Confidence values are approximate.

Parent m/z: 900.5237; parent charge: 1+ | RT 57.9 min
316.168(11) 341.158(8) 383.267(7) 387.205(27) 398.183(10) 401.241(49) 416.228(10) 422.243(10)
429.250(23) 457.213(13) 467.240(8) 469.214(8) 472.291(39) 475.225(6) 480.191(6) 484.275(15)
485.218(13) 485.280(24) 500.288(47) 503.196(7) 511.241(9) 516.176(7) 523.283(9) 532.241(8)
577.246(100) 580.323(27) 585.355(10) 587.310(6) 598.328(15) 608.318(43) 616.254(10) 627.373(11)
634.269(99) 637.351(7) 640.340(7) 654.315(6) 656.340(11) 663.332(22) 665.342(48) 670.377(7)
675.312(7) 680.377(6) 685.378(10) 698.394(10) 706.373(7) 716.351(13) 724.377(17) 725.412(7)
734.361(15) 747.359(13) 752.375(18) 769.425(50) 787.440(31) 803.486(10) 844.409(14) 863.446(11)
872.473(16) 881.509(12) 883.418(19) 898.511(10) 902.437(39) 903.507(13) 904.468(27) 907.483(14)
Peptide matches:
1. IPFAAPTAL (99%)
Chemical formula: C44H69N9O11
Precursor mass error: +5.3 ppm
Cleavages seen: 5 of 8
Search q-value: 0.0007
From protein: Ubiquitin-associated protein 2 (UBAP2, Q5T6F2)
Taxon: Homo sapiens
Precursor neutral mass: 899.516 Da
Assignments: 401.24 (y_4); 787.44 (y_8); 429.25 (b_4); 500.29 (b_5); 698.39 (b_7); 769.43 (b_8); 680.38 (b_7-H2O); 472.29 (a_5); 316.17 (int. PFA); 387.21 (int. PFAA)
Probable co-eluting peptide: GPLGPWGSM, 1+, precursor 901.43. Ions: 422.24 (b_5); 480.19 (y_4); 577.25 (y_5); 608.32 (b_6); 634.27 (y_6); 665.34 (b_7); 747.36 (y_7); 752.38 (b_8); 844.41 (y_8)

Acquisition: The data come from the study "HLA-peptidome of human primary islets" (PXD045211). The sample was sourced from Homo sapiens. Islets lysed by bead beating in IGEPAL buffer; HLA-I complexes immunoprecipitated with W6/32 beads, peptides acid-eluted, 5 kDa filtered, C18 cleaned; nanoElute Aurora C18 60 min gradient on timsTOF SCP, DDA-PASEF. Digestion protocol: none (no protease). Instrument for these spectra: timsTOF SCP.